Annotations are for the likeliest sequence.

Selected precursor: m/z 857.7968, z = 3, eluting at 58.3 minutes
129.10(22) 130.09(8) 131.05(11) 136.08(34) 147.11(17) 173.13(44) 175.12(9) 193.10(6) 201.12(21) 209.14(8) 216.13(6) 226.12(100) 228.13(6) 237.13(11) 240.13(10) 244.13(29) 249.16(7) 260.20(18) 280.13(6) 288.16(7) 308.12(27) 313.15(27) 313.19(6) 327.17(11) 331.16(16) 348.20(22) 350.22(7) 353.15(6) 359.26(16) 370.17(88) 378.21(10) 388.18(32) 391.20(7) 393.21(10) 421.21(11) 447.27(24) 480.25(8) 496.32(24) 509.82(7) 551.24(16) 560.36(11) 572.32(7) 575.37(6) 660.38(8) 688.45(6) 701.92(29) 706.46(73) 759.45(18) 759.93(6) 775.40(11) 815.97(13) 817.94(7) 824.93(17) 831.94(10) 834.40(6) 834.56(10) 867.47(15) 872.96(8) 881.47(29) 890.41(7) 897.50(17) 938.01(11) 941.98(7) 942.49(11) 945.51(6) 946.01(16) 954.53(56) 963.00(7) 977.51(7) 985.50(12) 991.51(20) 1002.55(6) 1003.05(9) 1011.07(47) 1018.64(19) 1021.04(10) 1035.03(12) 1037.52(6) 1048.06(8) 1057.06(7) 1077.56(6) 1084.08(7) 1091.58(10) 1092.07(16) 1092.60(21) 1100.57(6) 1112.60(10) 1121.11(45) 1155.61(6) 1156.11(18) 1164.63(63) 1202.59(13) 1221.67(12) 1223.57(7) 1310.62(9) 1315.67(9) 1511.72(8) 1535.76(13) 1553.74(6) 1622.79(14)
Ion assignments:
- y1 +K, 147.11
- y2 +I, 260.20
- y3 +V, 359.26
- y4 +H, 496.32
- y6 +PL, 706.46
- y7 +K, 834.56
- y9 +PS, 1018.64
- y9(2+), 509.82
- y12(2+) +RNN, 701.92
- y14(2+) +LD, 815.97
- y15(2+) +Y, 897.50
- y16(2+) +N, 954.53
- y17(2+) +I, 1011.07
- y18(2+) +Y, 1092.60
- y19(2+) +G, 1121.11
- y20(2+) +S, 1164.63
- b1 +[Carbamyl]-S, 131.05
- b2 +L, 244.13
- b3 +S, 331.16
- b4 +G, 388.18
- b5 +Y, 551.24
- b13, 1553.74
- y1-18, 129.10
- y1-17, 130.09
- y16-18(2+), 945.51
- y16-17(2+), 946.01
- y17-17(2+), 1002.55
- y18-17(2+), 1084.08
- y19-17(2+), 1112.60
- y20-18(2+), 1155.61
- y20-17(2+), 1156.11
- b2-18, 226.12
- b3-18, 313.15
- b4-18, 370.17
- a2, 216.13
- int LS-28, 173.13
- int LS, 201.12
- int HV-28, 209.14
- int IN, 228.13
- int HV, 237.13
- int SGY, 308.12
- int PSK, 313.19
- int PLH, 348.20
- int LHV, 350.22
- int YIN, 391.20
- int LSGY, 421.21
- int PLHV, 447.27
- int PLHVI, 560.36
- int PSKPLH, 660.38
- immonium Y, 136.08
- y17-17(2+)+i, 1003.05
Sequence: [Carbamyl]-SLSGYINYLDRNNPSKPLHVIK - 0.99
Error: +3.1 ppm
Intensity explained: 71%
Backbone bonds with an ion: 16 of 21

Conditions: Sample from Homo sapiens. The sample: clinical group: histologically normal; time: adult; material: natural killer cells; extract: basic reversed-phase peptide fractionation; method: basic reversed-phase fractionation, LTQ Orbitrap Elite; fraction: 25. Spectra were acquired by HCD fragmentation.